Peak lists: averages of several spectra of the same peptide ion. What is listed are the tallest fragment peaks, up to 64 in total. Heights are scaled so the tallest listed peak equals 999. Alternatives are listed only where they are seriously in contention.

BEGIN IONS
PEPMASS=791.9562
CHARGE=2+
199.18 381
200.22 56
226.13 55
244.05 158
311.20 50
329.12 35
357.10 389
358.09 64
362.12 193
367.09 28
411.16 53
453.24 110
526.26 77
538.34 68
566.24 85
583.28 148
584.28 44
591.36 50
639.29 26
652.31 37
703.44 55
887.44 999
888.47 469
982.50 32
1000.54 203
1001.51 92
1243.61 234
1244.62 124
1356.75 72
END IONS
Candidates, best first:
1) LLINELPSILDGSAK [0.90]
Formula: C71H123N17O23
Calculated mass: 1581.8978 Da
Share of listed intensity explained: 71%
Backbone bonds with an ion: 6 of 14
Order taken from the database: N4-E5, P7-S8, I9-D11, G12-K15
Fragment ions: 887.44 -> y9; 888.47 -> y9 iso1; 199.18 -> a2; 1243.61 -> y12; 1000.54 -> y10; 362.12 -> y4; 583.28 -> b5; 1244.62 -> y12 iso1; 1001.51 -> y10 iso1; 566.24 -> b5-NH3; 1356.75 -> y13; 703.44 -> y7; 584.28 -> b5 iso1; 982.50 -> y10-H2O

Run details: The sample is from Zea mays. Fragmentation was carried out by HCD. MS2 resolution: low (0.5 m/z tolerance).